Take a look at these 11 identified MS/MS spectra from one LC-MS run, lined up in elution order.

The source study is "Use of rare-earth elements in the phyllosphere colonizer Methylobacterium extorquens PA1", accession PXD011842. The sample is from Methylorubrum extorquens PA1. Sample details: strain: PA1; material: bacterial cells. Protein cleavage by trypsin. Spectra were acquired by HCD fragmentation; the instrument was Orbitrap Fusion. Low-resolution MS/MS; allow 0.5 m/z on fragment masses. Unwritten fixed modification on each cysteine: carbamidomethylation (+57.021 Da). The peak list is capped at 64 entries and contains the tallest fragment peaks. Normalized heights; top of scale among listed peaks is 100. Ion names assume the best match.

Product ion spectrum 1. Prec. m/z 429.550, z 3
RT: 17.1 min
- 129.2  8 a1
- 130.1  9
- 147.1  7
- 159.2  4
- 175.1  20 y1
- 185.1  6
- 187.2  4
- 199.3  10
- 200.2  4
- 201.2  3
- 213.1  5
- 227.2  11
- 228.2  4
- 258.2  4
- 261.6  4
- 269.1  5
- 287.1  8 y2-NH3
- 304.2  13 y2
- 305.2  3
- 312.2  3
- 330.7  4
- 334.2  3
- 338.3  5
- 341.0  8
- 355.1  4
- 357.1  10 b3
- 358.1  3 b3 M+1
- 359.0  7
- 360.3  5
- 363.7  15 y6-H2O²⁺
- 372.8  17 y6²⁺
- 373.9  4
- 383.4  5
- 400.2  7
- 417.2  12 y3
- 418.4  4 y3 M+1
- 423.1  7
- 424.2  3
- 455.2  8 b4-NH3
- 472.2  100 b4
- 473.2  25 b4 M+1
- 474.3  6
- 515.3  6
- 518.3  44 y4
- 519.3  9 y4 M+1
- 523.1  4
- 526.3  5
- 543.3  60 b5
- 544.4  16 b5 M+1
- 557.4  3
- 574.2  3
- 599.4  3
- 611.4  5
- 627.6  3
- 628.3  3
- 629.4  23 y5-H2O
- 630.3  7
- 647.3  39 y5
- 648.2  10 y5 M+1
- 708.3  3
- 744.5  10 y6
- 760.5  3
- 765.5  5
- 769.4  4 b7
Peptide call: RAEDAPETIER
Confidence: 0.99
Other possibilities: none
Backbone bonds with an ion: 8 of 10
Measured neutral mass: 1285.628 Da
Residues whose order the peaks leave open: R1-E3

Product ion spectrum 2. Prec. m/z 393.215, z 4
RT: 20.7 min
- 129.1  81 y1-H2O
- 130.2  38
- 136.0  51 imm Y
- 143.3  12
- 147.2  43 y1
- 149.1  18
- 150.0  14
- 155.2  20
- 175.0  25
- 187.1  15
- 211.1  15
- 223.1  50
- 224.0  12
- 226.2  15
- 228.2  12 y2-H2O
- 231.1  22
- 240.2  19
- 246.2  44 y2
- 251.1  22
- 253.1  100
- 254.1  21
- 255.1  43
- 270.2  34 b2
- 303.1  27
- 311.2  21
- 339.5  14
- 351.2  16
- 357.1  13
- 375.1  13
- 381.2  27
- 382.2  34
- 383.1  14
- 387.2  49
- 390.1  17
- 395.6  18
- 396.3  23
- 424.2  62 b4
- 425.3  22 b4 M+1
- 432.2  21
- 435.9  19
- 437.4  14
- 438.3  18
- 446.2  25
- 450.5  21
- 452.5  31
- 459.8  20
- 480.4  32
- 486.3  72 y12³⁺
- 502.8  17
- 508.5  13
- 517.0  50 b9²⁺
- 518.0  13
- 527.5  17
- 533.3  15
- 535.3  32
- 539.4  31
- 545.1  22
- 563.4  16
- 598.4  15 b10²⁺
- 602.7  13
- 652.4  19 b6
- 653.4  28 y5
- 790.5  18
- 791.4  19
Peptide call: LRPGIDKHDYEVK
Confidence: 0.99
Other possibilities: none
Backbone bonds with an ion: 9 of 12
Measured neutral mass: 1568.831 Da
Residues whose order the peaks leave open: P3-G4, I5-D6, K7-H8

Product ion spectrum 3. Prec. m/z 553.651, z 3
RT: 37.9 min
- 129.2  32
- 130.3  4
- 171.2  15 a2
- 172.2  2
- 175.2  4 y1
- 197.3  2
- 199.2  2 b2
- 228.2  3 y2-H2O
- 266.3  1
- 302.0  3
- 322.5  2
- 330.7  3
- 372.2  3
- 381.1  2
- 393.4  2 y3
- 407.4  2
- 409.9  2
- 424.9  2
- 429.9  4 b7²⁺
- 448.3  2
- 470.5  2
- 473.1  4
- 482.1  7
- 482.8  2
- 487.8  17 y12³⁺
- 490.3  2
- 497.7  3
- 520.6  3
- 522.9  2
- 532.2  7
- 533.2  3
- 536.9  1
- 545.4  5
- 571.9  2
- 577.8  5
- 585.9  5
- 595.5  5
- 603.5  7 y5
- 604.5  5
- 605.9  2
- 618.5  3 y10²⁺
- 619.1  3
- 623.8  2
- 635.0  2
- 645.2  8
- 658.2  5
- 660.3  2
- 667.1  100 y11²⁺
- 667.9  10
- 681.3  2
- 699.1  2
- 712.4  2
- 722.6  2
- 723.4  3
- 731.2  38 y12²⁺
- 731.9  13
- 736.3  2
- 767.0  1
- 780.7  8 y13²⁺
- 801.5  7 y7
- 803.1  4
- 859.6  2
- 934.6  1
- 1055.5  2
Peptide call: VVKPYRDPTPIFAR
Confidence: 0.99
Other possibilities: none
Backbone bonds with an ion: 8 of 13
Measured neutral mass: 1657.931 Da
Residues whose order the peaks leave open: Y5-D7, P8-T9, P10-I11, F12-A13

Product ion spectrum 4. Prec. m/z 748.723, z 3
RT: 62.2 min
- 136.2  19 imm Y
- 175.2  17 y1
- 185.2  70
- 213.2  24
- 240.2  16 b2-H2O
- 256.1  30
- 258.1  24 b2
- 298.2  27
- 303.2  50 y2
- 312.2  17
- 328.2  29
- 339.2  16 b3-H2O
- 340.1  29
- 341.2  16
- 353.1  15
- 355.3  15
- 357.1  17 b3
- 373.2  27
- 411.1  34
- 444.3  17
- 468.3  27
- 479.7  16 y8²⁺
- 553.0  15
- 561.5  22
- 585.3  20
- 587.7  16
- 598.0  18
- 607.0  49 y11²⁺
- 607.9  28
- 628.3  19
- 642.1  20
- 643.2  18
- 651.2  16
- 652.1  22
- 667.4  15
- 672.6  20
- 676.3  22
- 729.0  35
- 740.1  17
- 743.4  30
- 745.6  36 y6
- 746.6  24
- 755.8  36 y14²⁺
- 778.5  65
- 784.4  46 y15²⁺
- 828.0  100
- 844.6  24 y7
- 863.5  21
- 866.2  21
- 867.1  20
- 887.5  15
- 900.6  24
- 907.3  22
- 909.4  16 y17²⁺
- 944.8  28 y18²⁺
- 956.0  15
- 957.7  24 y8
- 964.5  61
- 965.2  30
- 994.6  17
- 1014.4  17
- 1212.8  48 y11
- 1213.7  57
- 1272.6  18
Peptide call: QEVAYSGPEAPGTIVVDIDKR
Confidence: 0.99
Other possibilities: none
Backbone bonds with an ion: 11 of 20
Measured neutral mass: 2243.147 Da
Residues whose order the peaks leave open: Q1-E2, Y5-S6, P8-A10, P11-T13, V16-D19

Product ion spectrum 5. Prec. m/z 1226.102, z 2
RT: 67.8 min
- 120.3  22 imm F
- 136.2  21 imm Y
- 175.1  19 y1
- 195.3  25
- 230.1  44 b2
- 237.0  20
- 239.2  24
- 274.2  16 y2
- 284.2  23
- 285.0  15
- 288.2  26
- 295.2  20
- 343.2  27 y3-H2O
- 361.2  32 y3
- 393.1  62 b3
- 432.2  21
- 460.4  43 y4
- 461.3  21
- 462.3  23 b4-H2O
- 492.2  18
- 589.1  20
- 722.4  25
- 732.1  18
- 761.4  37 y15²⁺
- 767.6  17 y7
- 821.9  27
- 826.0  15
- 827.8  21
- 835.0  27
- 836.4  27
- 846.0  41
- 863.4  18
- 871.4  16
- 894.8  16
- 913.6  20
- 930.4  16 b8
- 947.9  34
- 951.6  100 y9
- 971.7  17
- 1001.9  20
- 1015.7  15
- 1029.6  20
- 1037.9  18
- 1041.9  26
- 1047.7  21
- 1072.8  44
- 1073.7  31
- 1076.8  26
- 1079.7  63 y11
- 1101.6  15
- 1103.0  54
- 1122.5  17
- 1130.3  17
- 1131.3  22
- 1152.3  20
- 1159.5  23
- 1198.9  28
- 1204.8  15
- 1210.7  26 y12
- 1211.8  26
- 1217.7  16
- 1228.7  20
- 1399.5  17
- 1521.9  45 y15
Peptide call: TQYSFSTDPTLMGAPSGHLVSVR
Confidence: 0.99
Other possibilities: none
Backbone bonds with an ion: 11 of 22
Measured neutral mass: 2450.189 Da
Residues whose order the peaks leave open: T1-Q2, S4-D8, P9-L11, G13-A14, P15-S16, G17-L19

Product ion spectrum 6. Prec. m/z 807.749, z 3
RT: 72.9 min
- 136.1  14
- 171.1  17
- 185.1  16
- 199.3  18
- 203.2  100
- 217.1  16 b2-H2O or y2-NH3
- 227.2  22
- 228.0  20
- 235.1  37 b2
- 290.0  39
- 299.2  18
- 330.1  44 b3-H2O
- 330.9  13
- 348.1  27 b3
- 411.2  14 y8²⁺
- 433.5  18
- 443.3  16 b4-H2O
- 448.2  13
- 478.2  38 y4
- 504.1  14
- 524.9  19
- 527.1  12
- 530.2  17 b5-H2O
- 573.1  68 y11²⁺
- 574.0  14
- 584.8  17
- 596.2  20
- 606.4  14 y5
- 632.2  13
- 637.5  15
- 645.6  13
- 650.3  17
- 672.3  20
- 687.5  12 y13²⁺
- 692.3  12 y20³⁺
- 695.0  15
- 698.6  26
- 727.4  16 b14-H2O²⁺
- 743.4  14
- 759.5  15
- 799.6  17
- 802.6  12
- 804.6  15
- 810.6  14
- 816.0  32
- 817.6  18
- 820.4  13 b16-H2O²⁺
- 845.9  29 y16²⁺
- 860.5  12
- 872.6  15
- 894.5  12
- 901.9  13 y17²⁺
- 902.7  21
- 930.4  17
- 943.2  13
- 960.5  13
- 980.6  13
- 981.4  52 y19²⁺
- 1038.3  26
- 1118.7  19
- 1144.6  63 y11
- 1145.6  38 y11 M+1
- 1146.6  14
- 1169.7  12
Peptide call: FSLLSALSTQNDPPEGASKPFSK
Confidence: 0.90
Other possibilities: none
Backbone bonds with an ion: 10 of 22
Measured neutral mass: 2420.225 Da
Residues whose order the peaks leave open: F1-S2, S5-A6, S8-Q10, N11-D12, P13-E15, G16-S18, P20-K23

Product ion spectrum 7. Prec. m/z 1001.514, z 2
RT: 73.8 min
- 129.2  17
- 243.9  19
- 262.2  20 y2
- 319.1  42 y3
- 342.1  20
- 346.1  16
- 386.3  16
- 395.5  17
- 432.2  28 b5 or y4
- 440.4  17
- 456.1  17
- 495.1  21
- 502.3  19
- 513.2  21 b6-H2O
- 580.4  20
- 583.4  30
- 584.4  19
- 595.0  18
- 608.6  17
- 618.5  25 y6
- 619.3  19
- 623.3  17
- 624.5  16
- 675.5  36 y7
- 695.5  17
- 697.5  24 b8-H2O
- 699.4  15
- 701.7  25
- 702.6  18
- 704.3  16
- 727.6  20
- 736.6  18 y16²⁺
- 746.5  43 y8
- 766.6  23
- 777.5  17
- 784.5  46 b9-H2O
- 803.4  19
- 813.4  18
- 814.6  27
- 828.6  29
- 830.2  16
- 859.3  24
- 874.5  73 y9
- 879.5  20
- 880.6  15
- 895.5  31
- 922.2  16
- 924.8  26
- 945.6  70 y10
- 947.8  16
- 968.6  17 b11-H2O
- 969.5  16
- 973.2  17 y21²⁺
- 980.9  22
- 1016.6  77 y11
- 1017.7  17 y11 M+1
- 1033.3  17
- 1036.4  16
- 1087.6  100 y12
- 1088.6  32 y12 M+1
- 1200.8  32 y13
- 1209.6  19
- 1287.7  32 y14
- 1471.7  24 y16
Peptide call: GSEASVALSLAAAQAGGEIGSR
Confidence: 0.99
Other possibilities: none
Backbone bonds with an ion: 13 of 21
Measured neutral mass: 2001.013 Da
Residues whose order the peaks leave open: S2-V6, A7-L8, G17-I19, S21-R22

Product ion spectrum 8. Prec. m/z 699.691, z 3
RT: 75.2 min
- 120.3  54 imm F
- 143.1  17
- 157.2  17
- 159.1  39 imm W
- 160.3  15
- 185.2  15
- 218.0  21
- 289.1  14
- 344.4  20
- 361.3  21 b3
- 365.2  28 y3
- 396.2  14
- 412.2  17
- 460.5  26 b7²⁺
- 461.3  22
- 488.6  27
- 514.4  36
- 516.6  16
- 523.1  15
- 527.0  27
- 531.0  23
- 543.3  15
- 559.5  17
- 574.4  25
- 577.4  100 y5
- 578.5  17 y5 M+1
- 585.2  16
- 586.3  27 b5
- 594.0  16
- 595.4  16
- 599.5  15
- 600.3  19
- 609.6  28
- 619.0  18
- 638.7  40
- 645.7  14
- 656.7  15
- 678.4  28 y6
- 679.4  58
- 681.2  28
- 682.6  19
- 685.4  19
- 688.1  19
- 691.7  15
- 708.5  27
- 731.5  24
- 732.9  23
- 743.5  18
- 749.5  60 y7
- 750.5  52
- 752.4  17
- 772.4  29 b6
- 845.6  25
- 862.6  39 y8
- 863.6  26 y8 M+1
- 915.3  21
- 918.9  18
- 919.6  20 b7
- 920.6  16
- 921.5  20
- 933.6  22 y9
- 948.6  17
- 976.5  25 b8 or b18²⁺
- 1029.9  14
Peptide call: GFRPQWFGTSAIATPDFAK
Confidence: 0.99
Other possibilities: none
Backbone bonds with an ion: 10 of 18
Measured neutral mass: 2096.051 Da
Residues whose order the peaks leave open: G1-R3, P4-Q5, G8-S10, P15-D16, F17-K19

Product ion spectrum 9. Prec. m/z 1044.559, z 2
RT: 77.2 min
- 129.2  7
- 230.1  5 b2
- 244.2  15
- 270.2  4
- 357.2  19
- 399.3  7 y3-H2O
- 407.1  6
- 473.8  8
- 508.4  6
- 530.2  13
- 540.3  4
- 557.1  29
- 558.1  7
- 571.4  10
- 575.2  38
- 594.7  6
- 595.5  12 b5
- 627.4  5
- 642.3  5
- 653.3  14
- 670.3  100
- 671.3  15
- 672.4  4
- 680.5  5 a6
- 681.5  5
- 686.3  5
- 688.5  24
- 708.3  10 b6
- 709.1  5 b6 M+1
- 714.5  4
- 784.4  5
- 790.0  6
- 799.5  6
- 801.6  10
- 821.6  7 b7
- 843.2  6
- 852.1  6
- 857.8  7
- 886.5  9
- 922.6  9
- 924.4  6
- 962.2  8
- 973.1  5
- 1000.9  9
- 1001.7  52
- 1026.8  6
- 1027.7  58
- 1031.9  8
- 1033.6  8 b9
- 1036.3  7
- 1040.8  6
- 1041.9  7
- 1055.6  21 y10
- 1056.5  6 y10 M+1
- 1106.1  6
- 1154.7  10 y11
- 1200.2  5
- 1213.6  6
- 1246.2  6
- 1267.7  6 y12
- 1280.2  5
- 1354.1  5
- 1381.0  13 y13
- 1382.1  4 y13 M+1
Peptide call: DNVEHLLLVGGPNDVVIER
Confidence: 0.90
Other possibilities: none
Backbone bonds with an ion: 6 of 18
Measured neutral mass: 2087.103 Da
Residues whose order the peaks leave open: D1-N2, V3-H5, G10-R19

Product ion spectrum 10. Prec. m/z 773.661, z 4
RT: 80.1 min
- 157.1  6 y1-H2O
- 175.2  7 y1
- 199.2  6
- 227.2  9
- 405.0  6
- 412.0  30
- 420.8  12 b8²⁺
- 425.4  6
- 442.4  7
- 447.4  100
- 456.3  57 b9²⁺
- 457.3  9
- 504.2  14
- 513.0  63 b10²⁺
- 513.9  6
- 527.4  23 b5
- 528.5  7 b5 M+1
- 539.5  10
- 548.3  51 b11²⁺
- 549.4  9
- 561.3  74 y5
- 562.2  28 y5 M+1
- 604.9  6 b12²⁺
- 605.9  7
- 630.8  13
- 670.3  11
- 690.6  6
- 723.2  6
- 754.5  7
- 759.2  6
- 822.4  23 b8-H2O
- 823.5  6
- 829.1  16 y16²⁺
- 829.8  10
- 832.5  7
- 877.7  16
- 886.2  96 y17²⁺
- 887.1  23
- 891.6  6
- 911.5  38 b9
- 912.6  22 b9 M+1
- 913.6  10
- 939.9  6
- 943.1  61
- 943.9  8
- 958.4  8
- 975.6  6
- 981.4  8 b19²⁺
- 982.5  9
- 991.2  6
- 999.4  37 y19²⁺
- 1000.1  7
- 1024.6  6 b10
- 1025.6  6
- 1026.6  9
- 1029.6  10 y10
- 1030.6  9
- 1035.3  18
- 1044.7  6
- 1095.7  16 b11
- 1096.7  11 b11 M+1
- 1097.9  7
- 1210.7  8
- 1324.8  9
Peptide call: RGISLPESALALLNDPANETPKAGDPAFAR
Confidence: 0.99
Other possibilities: none
Backbone bonds with an ion: 12 of 29
Measured neutral mass: 3090.615 Da
Residues whose order the peaks leave open: R1-L5, P6-S8, D15-E19, P21-D25, P26-A29

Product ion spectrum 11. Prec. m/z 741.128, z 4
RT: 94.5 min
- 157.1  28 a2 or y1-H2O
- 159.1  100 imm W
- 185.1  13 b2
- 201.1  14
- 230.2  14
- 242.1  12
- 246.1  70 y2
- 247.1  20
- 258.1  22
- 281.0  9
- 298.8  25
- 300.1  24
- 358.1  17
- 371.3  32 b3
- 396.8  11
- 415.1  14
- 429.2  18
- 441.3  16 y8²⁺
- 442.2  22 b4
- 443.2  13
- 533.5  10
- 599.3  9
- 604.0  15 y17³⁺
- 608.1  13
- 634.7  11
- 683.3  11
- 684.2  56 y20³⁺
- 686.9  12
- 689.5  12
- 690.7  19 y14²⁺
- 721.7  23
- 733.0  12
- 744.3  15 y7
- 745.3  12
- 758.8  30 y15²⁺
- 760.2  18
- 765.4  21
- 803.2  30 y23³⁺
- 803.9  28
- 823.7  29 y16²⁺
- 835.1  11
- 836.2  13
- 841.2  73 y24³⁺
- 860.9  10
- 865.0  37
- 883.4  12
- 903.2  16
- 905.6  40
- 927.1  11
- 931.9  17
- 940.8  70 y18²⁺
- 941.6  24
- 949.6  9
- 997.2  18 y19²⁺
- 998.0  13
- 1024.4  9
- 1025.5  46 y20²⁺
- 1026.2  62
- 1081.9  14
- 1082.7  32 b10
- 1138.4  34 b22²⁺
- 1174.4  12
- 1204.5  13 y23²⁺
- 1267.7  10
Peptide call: ALWALDELGLAYEHIEAGGAHGIVNDAR
Confidence: 0.99
Other possibilities: none
Backbone bonds with an ion: 15 of 27
Measured neutral mass: 2960.483 Da
Residues whose order the peaks leave open: A1-L2, D6-L8, I15-A20, I23-D26, A27-R28